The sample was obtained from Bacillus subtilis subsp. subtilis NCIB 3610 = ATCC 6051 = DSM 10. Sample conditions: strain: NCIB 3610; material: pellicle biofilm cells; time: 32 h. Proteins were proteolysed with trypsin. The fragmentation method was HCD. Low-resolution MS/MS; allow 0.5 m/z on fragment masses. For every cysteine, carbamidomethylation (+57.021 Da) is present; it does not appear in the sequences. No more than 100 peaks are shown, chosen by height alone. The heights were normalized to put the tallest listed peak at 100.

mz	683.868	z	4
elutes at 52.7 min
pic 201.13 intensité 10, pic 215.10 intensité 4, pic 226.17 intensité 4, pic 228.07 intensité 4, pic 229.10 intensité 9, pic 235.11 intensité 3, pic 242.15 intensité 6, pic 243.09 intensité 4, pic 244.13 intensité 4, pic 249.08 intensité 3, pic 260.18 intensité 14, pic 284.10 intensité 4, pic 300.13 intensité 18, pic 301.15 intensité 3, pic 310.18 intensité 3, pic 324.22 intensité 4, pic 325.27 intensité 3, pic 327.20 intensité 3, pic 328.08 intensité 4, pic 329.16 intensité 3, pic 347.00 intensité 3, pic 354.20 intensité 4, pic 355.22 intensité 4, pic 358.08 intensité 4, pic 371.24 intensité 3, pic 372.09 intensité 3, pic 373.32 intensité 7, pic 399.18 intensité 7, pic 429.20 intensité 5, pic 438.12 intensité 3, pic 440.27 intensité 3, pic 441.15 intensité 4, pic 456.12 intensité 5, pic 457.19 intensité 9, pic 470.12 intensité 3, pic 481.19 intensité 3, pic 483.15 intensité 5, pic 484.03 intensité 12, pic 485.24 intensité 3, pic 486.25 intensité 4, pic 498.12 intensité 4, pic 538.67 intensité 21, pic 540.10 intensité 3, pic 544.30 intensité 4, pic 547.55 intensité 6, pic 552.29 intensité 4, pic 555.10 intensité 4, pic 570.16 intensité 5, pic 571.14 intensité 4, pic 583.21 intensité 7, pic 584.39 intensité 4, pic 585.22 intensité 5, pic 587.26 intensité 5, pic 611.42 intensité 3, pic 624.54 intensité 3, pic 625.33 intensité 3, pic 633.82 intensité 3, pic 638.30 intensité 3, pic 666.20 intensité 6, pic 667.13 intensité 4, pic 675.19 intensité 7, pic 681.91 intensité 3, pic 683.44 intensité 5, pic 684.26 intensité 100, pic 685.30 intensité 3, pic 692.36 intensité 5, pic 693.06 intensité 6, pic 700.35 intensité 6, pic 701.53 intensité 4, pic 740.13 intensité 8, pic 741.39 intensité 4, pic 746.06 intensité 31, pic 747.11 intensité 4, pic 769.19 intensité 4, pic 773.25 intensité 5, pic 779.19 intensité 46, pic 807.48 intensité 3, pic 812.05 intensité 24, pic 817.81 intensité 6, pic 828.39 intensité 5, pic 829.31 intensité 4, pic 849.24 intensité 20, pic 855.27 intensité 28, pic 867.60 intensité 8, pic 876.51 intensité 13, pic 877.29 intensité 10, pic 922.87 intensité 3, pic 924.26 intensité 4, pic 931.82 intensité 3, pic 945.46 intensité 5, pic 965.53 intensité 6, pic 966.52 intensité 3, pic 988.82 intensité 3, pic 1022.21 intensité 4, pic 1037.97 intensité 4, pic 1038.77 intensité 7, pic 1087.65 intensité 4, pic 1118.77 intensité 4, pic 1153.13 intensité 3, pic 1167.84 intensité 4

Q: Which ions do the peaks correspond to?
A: 260.18 -> y2 +IK, 373.32 -> y3 +L, 486.25 -> y4 +I, 587.26 -> y5 +T, 700.35 -> y6 +I, 965.53 -> y8 +HQ, 876.51 -> y15²⁺, 1037.97 -> y18²⁺ +GEH, 746.06 -> y19³⁺ +C, 1167.84 -> y20²⁺ +V, 812.05 -> y21³⁺ +V, 300.13 -> b3 +GIE, 399.18 -> b4 +V, 242.15 -> y2-H2O, 371.24 -> a4, 701.53 -> y6 isotope, 966.52 -> y8 isotope

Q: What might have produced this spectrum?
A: GIEVVCGEHPVSLFDQHQITILIK, firm

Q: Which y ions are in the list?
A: y2, y3, y4, y5, y6, y8, y15, y18, y19, y20 and y21.

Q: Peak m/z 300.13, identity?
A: The peak at m/z 300.13 belongs to b3, i.e. the first 3 residues (GIE), charge 1+.

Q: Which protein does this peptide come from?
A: UDP-N-acetylmuramoylalanine--D-glutamate ligase (murD, Q03522), residues 56 to 79.